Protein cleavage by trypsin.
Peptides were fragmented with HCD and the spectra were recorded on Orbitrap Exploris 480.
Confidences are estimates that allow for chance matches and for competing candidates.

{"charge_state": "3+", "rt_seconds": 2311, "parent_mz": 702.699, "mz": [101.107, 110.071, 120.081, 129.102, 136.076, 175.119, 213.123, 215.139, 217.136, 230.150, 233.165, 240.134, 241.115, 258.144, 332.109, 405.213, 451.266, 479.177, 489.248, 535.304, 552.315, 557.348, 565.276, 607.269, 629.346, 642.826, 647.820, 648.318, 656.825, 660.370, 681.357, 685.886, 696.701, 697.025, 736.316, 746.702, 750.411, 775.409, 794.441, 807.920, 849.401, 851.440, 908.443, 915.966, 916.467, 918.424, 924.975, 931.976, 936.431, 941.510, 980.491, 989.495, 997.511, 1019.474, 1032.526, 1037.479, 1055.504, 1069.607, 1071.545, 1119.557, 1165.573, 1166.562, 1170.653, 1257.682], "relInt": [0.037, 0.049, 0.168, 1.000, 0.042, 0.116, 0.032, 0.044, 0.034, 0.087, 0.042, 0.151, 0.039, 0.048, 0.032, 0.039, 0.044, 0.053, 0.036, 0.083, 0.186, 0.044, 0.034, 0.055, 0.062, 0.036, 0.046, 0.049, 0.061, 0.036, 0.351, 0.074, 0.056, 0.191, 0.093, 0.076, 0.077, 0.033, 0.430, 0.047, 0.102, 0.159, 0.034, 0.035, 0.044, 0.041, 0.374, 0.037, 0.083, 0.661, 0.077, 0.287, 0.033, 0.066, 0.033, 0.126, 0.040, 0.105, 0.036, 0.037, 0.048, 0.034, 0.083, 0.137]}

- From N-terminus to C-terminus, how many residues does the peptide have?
  The peptide is 17 residues long.

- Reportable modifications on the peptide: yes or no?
  None to report.

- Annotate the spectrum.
  a1 101.107
Imm-F 120.081
Imm-Y 136.076
y1 175.119
a2 230.150
b2-H2O 240.134
b2 258.144
int(SDE) 332.109
b3 405.213
y3 451.266
int(EFSD) 479.177
y8²⁺ 535.304
y4 552.315
b5 607.269
y10²⁺ 629.346
b11-H2O²⁺ 647.820
b11-NH3²⁺ 648.318
b11²⁺ 656.825
y5 681.357
y11²⁺ 685.886
precursor-H2O³⁺ 696.701
precursor-NH3³⁺ 697.025
b6 736.316
y12²⁺ 750.411
y6 794.441
y13²⁺ 807.920
b7 849.401
y14²⁺ 851.440
a8 908.443
y15-H2O²⁺ 915.966
y15-NH3²⁺ 916.467
b8-H2O 918.424
y15²⁺ 924.975
b8 936.431
y7 941.510
y16-H2O²⁺ 980.491
y16²⁺ 989.495
b9-H2O 1019.474
b9 1037.479
y8 1069.607
b10 1165.573
y9 1170.653
y10 1257.682

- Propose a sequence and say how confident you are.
  KEFSDELSTKFLETYLR (99%)

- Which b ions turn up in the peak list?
  b2, b3, b5, b6, b7, b8, b9, b10 and b11.

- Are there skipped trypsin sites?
  2 skipped, after K1 and K10.

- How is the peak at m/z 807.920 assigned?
  m/z 807.920: y13²⁺, the last 13 residues (DELSTKFLETYLR), charge 2+.

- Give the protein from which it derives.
  Carboxyl-terminal protease (Amuc_1631, B2UM07), residues 60 to 76.